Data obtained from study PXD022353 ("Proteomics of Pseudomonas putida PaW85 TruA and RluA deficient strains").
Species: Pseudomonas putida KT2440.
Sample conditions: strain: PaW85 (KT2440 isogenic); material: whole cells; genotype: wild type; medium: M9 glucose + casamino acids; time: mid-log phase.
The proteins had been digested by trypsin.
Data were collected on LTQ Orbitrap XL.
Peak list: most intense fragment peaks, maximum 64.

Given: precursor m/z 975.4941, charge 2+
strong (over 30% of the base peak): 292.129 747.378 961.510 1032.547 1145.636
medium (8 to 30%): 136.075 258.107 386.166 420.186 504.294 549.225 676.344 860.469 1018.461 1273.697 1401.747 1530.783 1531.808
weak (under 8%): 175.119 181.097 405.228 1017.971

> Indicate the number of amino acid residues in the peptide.
It contains 17 residues.

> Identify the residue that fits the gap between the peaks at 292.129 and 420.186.
Taking the difference yields 128.057, in agreement with glutamine (Q), residue mass 128.059.

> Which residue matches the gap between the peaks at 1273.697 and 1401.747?
A difference of 128.050 is observed; it matches glutamine (Q), residue mass 128.059.

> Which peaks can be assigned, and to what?
y1 (175.119), y3 (405.228), y4 (504.294), y6 (676.344), y7 (747.378), y8 (860.469), y9 (961.510), y10 (1032.547), y11 (1145.636), y12 (1273.697), y13 (1401.747), y14 (1530.783), b2 (292.129), b3 (420.186), b4 (549.225), internal QE (258.107), internal QQE (386.166), Y immonium (136.075)

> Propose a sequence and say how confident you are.
YQQEQQIATLAGDVVMR (99%)